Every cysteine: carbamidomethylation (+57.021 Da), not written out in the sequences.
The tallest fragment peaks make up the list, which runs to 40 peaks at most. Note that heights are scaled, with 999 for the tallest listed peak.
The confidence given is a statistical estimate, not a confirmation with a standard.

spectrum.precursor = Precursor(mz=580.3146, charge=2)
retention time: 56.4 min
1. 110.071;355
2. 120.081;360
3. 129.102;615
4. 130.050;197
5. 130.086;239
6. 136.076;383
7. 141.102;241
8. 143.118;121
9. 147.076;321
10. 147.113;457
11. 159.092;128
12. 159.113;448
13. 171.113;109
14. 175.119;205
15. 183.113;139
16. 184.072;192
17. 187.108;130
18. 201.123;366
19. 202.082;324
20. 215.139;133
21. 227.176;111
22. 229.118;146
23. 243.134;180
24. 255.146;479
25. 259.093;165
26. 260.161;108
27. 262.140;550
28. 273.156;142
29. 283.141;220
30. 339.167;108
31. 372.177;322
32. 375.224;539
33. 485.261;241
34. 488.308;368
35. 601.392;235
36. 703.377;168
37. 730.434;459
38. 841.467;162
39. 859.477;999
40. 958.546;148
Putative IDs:
1. GGSVEEIIIDK (99%)
Modifications: none
Calculated mass: 1158.6132 Da
Precursor mass error: +1.2 ppm
Termini: one end was not made by the enzyme
Fragment annotation: 129.102 -> y1-H2O; 130.086 -> y1-NH3; 147.113 -> y1; 159.113 -> int. SV-CO; 184.072 -> b3-H2O; 187.108 -> int. SV; 201.123 -> int. VE-CO; 202.082 -> b3; 215.139 -> int. EI-CO; 227.176 -> int. II; 229.118 -> int. VE; 243.134 -> int. EI; 259.093 -> int. EE; 262.140 -> y2; 283.141 -> b4-H2O; 372.177 -> int. EEI; 375.224 -> y3; 485.261 -> int. EEII; 488.308 -> y4; 601.392 -> y5; 730.434 -> y6; 841.467 -> y7-H2O; 859.477 -> y7; 958.546 -> y8

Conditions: Proteolysis was carried out with trypsin. The measurements used Orbitrap Exploris 480 as the mass spectrometer and HCD for fragmentation.